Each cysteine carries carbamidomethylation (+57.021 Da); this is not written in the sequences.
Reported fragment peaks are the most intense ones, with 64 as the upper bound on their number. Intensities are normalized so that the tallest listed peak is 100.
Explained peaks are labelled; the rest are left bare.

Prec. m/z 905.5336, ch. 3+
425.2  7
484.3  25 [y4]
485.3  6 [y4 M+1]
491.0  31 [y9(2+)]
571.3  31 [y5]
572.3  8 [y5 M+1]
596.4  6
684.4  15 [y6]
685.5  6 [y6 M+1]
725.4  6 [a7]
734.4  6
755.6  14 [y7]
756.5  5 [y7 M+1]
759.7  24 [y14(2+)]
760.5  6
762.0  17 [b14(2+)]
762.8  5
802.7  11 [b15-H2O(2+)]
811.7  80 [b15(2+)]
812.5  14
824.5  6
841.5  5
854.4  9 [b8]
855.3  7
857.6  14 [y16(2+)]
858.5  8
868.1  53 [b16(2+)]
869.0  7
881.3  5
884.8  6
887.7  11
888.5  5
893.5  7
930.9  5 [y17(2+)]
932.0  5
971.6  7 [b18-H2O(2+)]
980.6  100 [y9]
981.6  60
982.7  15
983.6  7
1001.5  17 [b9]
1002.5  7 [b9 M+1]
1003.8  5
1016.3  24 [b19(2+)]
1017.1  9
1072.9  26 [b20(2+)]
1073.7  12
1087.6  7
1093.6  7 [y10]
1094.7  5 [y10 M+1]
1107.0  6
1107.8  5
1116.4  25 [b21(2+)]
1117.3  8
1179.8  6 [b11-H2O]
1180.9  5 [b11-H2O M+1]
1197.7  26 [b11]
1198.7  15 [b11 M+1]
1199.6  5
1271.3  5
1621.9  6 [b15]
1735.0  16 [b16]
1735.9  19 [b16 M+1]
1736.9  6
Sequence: IVLELGQTFPVPVEVLPQAISPVLR (99%)
Mods: none | Calculated monoisotopic mass: 2713.5782 Da | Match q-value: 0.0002 | Protein match: ribose-5-phosphate isomerase (KP509_19G031100, A0A8T2SIX5) | Order not shown by the fragments: I1-T8, P10-V11, P12-E14, P17-Q18, P22-R25

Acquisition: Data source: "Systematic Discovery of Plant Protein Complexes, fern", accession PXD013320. Species sampled: Ceratopteris richardii. Conditions of this sample: run type: fraction series; material: frond extract; extract: native extract, size exclusion chromatography. Protease for the digest: trypsin. The mass spectrometer was Orbitrap Fusion. Fragments were measured at unit resolution, so match them within 0.5 m/z.